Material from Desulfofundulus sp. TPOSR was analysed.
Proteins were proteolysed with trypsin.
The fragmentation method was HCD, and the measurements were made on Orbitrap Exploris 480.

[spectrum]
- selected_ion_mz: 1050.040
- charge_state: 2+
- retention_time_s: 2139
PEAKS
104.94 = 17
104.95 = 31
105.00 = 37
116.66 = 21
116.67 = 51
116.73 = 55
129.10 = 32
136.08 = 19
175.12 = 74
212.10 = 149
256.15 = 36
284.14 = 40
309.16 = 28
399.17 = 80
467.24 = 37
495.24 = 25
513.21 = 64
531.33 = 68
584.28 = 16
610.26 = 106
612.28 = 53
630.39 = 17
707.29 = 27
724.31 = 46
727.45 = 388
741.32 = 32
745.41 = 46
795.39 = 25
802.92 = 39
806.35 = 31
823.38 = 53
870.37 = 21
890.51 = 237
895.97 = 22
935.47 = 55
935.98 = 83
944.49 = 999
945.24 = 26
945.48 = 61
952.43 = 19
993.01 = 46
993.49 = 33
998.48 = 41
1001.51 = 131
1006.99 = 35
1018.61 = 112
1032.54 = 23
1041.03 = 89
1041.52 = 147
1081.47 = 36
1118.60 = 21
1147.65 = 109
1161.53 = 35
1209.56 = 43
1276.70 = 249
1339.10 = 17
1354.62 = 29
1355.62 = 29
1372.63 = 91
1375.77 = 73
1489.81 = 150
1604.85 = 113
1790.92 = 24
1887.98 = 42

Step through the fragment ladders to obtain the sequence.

Precursor record: m/z 1050.040 | charge 2+ | neutral mass 2098.065 Da.

Starting from water plus a proton (19.018), the y series reads from the C-terminus:
y1 175.12: +156.10 = R
y? 531.33: +356.21 = a stretch of undetermined residues
y? 630.39: +99.06 = V
y? 727.45: +97.06 = P
y? 890.51: +163.06 = Y
y? 1018.61: +128.10 = K
y? 1147.65: +129.04 = E
y? 1276.70: +129.05 = E
y? 1375.77: +99.07 = V
y? 1489.81: +114.04 = N
y? 1604.85: +115.04 = D
y? 1790.92: +186.07 = W
y? 1887.98: +97.06 = P
What is left from the last y ion to MH+: 211.09 = a gap that fits N + P (order open)

b series | from N-terminus | start H+ (1.007):
b2 212.10: +211.09 = a gap that fits N + P (order open)
b3 309.16: +97.06 = P
b4 495.24: +186.08 = W
b5 610.26: +115.02 = D
b6 724.31: +114.05 = N
b7 823.38: +99.07 = V
b8 952.43: +129.05 = E
b9 1081.47: +129.04 = E
b10 1209.56: +128.09 = K
b11 1372.63: +163.07 = Y

That gives {211.09}PWDNVEEKYPV{356.21}R; these steps do not settle the rest.

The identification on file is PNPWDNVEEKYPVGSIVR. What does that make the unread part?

211.09 = PN (calculated 211.096)
356.21 = GSIV (calculated 356.206)
The peptide's calculated mass is 2098.048 Da.

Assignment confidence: 0.99
Peaks accounted for:
* 175.12 = y1
* 531.33 = y5
* 630.39 = y6
* 727.45 = y7
* 890.51 = y8
* 1018.61 = y9
* 1147.65 = y10
* 1276.70 = y11
* 1375.77 = y12
* 1489.81 = y13
* 745.41 = y13++
* 1604.85 = y14
* 802.92 = y14++
* 1790.92 = y15
* 895.97 = y15++
* 1887.98 = y16
* 944.49 = y16++
* 1001.51 = y17++
* 212.10 = b2
* 309.16 = b3
* 495.24 = b4
* 610.26 = b5
* 724.31 = b6
* 823.38 = b7
* 952.43 = b8
* 1081.47 = b9
* 1209.56 = b10
* 1372.63 = b11
* 935.47 = y16-H2O++
* 935.98 = y16-NH3++
* 993.01 = y17-NH3++
* 707.29 = b6-NH3
* 806.35 = b7-NH3
* 1354.62 = b11-H2O
* 1355.62 = b11-NH3
* 467.24 = a4
* 1041.03 = precursor-H2O++
* 1041.52 = precursor-NH3++
* 256.15 = int PW-CO
* 284.14 = int PW
* 399.17 = int PWD
* 513.21 = int NPWD
* 612.28 = int PWDNV
* 741.32 = int PWDNVE
* 136.08 = imm(Y)